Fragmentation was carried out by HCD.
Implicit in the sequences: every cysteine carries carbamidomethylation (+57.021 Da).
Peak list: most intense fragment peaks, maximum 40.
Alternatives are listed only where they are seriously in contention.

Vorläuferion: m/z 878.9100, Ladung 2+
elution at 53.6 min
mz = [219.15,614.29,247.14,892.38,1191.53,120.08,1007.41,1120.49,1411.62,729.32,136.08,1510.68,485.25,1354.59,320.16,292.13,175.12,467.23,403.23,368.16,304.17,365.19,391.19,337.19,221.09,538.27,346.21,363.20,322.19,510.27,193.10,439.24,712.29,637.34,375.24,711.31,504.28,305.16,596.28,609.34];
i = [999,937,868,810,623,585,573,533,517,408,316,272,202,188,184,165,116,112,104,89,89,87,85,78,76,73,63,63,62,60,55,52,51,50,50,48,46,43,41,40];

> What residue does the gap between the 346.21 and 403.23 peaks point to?
The spacing comes out at 57.02. That corresponds to glycine (G), residue mass 57.02.

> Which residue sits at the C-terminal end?
R, arginine.

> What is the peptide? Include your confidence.
FVVGYALDYN(deam)EYFR
How sure: fairly high

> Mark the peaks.
m/z 120.08: imm(F)
m/z 136.08: imm(Y)
m/z 175.12: y1
m/z 193.10: internal-GY-CO
m/z 219.15: a2
m/z 221.09: internal-GY
m/z 247.14: b2
m/z 292.13: internal-GYA
m/z 305.16: y2-NH3
m/z 320.16: internal-VGY
m/z 322.19: y2
m/z 346.21: b3
m/z 403.23: b4
m/z 485.25: y3
m/z 596.28: y4-H2O
m/z 609.34: a6
m/z 614.29: y4
m/z 637.34: b6
m/z 711.31: y5-H2O
m/z 712.29: y5-NH3
m/z 729.32: y5
m/z 892.38: y6
m/z 1007.41: y7
m/z 1120.49: y8
m/z 1191.53: y9
m/z 1354.59: y10
m/z 1411.62: y11
m/z 1510.68: y12

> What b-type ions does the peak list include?
b2, b3, b4 and b6.